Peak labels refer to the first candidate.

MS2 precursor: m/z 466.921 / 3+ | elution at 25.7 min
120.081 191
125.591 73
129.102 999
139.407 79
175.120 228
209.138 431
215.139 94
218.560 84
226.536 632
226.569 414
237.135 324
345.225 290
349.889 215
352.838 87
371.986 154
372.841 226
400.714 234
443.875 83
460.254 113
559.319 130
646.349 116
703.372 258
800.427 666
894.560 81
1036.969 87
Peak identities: Imm-F at 120.08, y1 at 175.12, a2 at 209.14, b2 at 237.14, y3 at 345.23, y8(2+) at 400.71, y4 at 460.25, y5 at 559.32, y6 at 646.35, y7 at 703.37, y8 at 800.43
Sequences that fit:
#1 HVSFKPGSVDGIR: 0.99
Monoisotopic mass: 1397.7415 Da
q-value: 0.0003

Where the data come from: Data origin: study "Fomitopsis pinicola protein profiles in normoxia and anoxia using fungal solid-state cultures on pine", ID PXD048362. The biological material was derived from Fomitopsis pinicola. The sample was digested using trypsin. Data were collected on Orbitrap Exploris 480.